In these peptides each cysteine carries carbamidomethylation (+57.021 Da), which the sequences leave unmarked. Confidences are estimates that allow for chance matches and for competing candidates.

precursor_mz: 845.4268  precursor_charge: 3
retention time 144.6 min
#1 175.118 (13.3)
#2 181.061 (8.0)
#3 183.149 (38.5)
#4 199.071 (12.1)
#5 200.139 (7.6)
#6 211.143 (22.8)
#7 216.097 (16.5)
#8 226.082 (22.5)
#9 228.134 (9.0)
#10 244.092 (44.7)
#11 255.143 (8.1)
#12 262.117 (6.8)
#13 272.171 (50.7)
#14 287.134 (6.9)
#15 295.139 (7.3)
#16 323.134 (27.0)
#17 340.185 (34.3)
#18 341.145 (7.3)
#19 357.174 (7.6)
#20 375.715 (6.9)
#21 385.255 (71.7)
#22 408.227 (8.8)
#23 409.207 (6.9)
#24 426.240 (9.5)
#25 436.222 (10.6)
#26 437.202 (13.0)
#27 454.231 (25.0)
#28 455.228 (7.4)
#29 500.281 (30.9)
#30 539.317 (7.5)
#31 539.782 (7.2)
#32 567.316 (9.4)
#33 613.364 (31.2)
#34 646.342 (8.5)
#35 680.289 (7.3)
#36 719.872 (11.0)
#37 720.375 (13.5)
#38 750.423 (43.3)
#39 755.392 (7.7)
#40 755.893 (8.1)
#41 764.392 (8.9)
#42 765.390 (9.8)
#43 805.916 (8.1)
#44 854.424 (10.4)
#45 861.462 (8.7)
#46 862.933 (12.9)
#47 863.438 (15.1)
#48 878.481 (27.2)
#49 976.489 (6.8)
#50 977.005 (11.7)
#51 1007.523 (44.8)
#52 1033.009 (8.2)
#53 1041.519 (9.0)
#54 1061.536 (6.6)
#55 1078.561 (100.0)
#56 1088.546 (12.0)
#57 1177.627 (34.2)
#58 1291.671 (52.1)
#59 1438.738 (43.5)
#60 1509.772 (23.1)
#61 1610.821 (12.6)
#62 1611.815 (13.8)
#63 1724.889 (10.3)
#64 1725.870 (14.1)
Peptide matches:
1. ENPLENLNTAFNVAEQHLDIPR	99%
Chemical formula: C110H172N32O37; Precursor error: +1.0 ppm; Intensity explained: 87%; Bonds covered: 18 of 21; Organism: Mytilus edulis; Observed mass: 2533.259 Da; Order not shown by the fragments: E1-N2, E5-L7
Ions assigned: 1078.561 -> y9; 385.255 -> y3; 1291.671 -> y11; 272.171 -> y2; 1007.523 -> y8; 244.092 -> b2; 1438.738 -> y12; 750.423 -> y6; 183.149 -> int. PL-CO; 340.185 -> int. PLE; 1177.627 -> y10; 613.364 -> y5; 500.281 -> y4; 878.481 -> y7; 323.134 -> b3-H2O; 454.231 -> b4; 1509.772 -> y13; 211.143 -> int. PL; 226.082 -> b2-H2O; 216.097 -> a2; 863.438 -> y15^2+i; 1611.815 -> y14+i; 720.375 -> y12^2+i; 175.118 -> y1; 437.202 -> b4-NH3; 862.933 -> y15^2; 1610.821 -> y14; 719.872 -> y12^2; 436.222 -> b4-H2O; 854.424 -> y15-NH3^2; 228.134 -> int. NL; 764.392 -> y20^3; 861.462 -> y7-NH3; 646.342 -> y11^2; 255.143 -> y2-NH3; 805.916 -> y14^2; 755.893 -> y13^2+i; 755.392 -> y13^2; 357.174 -> int. LEN; 200.139 -> int. NL-CO; 341.145 -> b3; 680.289 -> b6-NH3; 539.782 -> y9^2; 287.134 -> int. NTA; 375.715 -> y6^2; 262.117 -> int. FN; 1061.536 -> y9-NH3

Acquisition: Species sampled: Mytilus edulis. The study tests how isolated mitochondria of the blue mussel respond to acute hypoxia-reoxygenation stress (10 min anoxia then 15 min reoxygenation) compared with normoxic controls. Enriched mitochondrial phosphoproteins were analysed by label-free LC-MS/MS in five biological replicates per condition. Sample details: material: digestive gland mitochondria; extract: phosphoprotein enrichment; treatment: normoxic control. Digestion enzyme: trypsin. These spectra were measured on Q Exactive.